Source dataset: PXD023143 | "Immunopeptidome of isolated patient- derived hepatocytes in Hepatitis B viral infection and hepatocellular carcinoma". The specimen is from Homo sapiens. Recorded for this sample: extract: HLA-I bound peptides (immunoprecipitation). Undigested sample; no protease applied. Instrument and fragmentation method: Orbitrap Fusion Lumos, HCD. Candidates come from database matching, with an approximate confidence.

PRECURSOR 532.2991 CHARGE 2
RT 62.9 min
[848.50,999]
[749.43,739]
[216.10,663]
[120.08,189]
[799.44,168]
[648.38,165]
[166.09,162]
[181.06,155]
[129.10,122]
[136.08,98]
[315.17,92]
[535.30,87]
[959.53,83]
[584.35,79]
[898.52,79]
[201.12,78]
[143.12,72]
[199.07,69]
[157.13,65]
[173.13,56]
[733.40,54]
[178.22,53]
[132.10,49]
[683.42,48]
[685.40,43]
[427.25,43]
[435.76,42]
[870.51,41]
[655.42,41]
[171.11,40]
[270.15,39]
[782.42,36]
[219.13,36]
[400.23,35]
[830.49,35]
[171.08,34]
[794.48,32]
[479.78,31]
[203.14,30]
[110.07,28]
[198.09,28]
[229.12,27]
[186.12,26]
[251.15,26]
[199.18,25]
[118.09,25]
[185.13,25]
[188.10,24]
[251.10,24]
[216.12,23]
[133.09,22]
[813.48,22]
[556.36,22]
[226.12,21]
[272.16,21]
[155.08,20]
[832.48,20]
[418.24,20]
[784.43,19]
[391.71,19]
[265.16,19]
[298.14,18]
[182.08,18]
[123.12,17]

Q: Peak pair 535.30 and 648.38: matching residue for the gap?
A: gap=113.08; residue=leucine or isoleucine (L/I); residue mass=113.08

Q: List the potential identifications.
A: SQVTLRNVF, probability 99%

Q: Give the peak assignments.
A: 120.08 = Imm-F; 166.09 = y1; 173.13 = int(VT-CO); 188.10 = a2; 198.09 = b2-H2O; 199.07 = b2-NH3; 201.12 = int(VT); 216.10 = b2; 265.16 = y2; 298.14 = b3-NH3; 315.17 = b3; 391.71 = b7-NH3(2+); 400.23 = b7(2+); 479.78 = y8-H2O(2+); 535.30 = y4; 648.38 = y5; 685.40 = b6; 749.43 = y6; 782.42 = b7-NH3; 799.44 = b7; 830.49 = y7-H2O; 848.50 = y7; 870.51 = a8; 898.52 = b8; 959.53 = y8-NH3

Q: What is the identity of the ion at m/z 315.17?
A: What appears at m/z 315.17 is b3, namely the first 3 residues (SQV), charge 1+.

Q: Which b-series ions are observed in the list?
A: b2, b3, b6, b7 and b8.

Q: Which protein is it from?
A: Protein O-mannosyl-transferase 1 (POMT1, Q9Y6A1), residues 325 to 333.